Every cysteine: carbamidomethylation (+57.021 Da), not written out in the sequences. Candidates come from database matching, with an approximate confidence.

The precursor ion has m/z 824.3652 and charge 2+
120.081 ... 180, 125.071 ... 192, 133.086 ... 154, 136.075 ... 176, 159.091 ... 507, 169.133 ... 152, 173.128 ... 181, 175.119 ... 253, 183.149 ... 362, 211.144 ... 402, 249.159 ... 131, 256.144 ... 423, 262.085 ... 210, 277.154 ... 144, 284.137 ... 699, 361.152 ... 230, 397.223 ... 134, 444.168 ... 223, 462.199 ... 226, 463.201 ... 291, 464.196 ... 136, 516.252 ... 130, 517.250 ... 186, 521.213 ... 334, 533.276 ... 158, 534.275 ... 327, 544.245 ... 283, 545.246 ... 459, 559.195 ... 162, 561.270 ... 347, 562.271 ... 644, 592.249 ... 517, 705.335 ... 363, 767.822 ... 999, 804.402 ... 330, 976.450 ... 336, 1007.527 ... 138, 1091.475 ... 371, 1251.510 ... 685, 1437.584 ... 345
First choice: IPWCDGDVIAGCER
Confidence: 99%
PTMs: only the fixed ones | Bonds covered: 11 of 13 | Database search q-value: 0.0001 | Observed mass: 1646.716 Da
Annotated peaks: 159.091: immonium W, 175.119: y1, 183.149: a2, 211.144: b2, 256.144: int(PW-CO), 284.137: int(PW), 397.223: b3, 444.168: int(PWC), 464.196: y3, 521.213: y4, 559.195: int(PWCD), 592.249: y5, 705.335: y6, 767.822: y13 2+, 804.402: y7, 976.450: y9, 1091.475: y10, 1251.510: y11, 1437.584: y12

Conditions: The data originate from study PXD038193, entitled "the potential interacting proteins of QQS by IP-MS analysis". The sample was prepared from Arabidopsis thaliana. Digestion was done with trypsin. Mass spectrometer: LTQ. Fragmentation method: HCD.